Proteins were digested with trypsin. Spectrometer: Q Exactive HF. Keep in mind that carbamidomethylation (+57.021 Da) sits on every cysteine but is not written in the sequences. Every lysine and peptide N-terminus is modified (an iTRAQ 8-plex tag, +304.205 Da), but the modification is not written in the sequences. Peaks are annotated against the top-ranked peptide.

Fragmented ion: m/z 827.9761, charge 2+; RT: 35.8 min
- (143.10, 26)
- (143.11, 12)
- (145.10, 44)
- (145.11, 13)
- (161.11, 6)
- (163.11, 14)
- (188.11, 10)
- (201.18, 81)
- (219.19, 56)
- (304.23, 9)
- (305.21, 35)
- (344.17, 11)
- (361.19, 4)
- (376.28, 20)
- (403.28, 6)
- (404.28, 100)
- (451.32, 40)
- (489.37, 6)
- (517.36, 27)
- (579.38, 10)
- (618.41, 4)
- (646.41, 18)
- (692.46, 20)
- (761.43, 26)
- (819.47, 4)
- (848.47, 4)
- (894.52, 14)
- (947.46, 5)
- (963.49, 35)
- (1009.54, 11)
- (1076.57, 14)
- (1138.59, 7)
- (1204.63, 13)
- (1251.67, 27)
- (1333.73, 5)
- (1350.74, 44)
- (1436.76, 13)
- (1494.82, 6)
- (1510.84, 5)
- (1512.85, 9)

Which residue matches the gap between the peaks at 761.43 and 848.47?
Peak-to-peak difference 87.04; matches serine (S), residue mass 87.03.

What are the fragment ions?
305.21 whole tag; 376.28 a1; 404.28 b1; 451.32 y1; 489.37 a2; 517.36 b2; 579.38 y2; 618.41 a3; 646.41 b3; 692.46 y3; 761.43 b4; 819.47 prec-NH3^2; 848.47 b5; 894.52 y5; 963.49 b6; 1009.54 y6; 1076.57 b7; 1138.59 y7; 1204.63 b8; 1251.67 y8

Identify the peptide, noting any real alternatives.
  VLEDSDLQK, near certain

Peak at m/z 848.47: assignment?
The peak at m/z 848.47 is b5: the first 5 residues (VLEDS), charge 1+.

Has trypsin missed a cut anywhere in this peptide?
No site was missed.

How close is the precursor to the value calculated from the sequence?
Error in ppm: -1.3 (calculated m/z 827.9772).

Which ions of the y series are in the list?
y1, y2, y3, y5, y6, y7 and y8.